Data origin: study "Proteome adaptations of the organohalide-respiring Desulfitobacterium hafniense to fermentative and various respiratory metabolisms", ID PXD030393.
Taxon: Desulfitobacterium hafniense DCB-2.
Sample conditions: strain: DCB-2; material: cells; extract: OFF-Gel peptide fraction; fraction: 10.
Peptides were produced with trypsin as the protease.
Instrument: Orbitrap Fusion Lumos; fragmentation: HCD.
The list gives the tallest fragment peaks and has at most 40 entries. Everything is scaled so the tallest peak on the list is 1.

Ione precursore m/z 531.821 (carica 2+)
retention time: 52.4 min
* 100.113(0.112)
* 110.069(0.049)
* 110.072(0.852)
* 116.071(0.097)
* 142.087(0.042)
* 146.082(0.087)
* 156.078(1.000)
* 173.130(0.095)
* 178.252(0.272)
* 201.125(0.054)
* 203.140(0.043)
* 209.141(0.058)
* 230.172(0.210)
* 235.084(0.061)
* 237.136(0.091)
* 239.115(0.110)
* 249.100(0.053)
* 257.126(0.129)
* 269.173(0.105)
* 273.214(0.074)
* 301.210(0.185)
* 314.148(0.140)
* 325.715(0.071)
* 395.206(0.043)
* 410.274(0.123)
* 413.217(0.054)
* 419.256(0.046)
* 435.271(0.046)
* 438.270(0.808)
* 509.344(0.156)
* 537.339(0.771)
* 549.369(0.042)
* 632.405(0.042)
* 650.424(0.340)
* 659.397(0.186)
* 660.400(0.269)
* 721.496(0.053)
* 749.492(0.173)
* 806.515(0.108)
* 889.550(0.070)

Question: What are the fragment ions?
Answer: 156.078 -> y_1 +H, 257.126 -> y_2 +T, 314.148 -> y_3 +G, 413.217 -> y_4 +V, 301.210 -> b_1 +(tmt)-A, 438.270 -> b_2 +H, 537.339 -> b_3 +V, 650.424 -> b_4 +I, 325.715 -> b_4++, 749.492 -> b_5 +V, 806.515 -> b_6 +G, 239.115 -> y_2-H2O, 395.206 -> y_4-H2O, 889.550 -> b_7-H2O, 273.214 -> a_1, 410.274 -> a_2, 509.344 -> a_3, 721.496 -> a_5, 209.141 -> internal HV-CO, 237.136 -> internal HV, 110.072 -> Imm-H, 230.172 -> cleaved tag

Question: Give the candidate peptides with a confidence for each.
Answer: (tmt)-AHVIVGTH - 99%

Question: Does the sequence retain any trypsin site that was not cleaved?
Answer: No site was missed.

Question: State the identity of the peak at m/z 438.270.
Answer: At m/z 438.270: b_2, corresponding to the first 2 residues (AH), charge 1+.